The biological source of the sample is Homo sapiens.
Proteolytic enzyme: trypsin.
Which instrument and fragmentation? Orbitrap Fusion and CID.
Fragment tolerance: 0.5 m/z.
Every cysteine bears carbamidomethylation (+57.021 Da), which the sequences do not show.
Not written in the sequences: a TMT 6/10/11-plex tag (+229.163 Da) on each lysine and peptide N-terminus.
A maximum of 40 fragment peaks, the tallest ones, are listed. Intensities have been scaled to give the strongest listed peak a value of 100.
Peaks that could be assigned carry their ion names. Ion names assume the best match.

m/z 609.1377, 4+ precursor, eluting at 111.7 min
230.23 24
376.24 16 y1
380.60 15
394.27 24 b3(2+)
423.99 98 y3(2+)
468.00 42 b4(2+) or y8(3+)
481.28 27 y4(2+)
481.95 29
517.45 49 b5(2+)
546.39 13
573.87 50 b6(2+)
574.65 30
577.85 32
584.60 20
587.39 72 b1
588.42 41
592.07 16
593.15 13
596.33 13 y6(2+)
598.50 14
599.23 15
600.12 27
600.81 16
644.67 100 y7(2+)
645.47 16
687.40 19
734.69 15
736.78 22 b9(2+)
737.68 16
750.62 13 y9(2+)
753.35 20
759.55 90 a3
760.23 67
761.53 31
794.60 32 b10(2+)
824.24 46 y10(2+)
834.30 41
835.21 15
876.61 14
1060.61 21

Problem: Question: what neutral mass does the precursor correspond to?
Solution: 2432.522 Da, which is the difference m/z − 1.00728 multiplied by 4.

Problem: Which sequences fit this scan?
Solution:
- KSIFVLPNDDLKK (99%)